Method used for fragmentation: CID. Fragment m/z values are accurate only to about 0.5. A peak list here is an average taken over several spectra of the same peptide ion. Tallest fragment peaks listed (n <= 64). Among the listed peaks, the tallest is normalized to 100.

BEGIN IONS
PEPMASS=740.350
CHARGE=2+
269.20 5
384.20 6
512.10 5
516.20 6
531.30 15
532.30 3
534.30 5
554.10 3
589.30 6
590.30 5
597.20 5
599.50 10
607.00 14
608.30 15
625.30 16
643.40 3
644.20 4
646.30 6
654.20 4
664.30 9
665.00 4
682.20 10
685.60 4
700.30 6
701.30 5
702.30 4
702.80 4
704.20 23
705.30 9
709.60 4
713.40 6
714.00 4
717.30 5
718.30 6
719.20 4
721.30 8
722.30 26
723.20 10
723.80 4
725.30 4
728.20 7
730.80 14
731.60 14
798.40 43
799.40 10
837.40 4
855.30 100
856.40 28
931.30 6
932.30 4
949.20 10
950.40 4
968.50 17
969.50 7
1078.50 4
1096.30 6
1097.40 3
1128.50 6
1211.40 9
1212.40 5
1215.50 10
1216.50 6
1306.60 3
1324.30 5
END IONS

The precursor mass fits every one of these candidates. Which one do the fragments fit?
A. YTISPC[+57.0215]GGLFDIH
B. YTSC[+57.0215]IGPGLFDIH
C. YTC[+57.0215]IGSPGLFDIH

B, sequence YTSC[+57.0215]IGPGLFDIH.

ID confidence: 99%
Annotation: 269.20 = y_2 | 384.20 = y_3 | 531.30 = y_4 | 644.20 = y_5 | 798.40 = y_7 | 855.30 = y_8 | 968.50 = y_9 | 1128.50 = y_10 | 1215.50 = y_11 | 608.30 = y_11²⁺ | 512.10 = b_4 | 625.30 = b_5 | 682.20 = b_6 | 949.20 = b_9 | 1096.30 = b_10 | 1211.40 = b_11 | 837.40 = y_8-H2O | 599.50 = y_11-H2O²⁺ | 607.00 = b_5-H2O | 664.30 = b_6-H2O | 931.30 = b_9-H2O | 1078.50 = b_10-H2O | 1306.60 = b_12-H2O | 597.20 = a_5 | 654.20 = a_6 | 731.60 = parent-H2O²⁺ | 532.30 = y_4 13C | 799.40 = y_7 13C | 856.40 = y_8 13C | 932.30 = b_9-H2O 13C | 969.50 = y_9 13C | 1097.40 = b_10 13C | 1212.40 = b_11 13C | 1216.50 = y_11 13C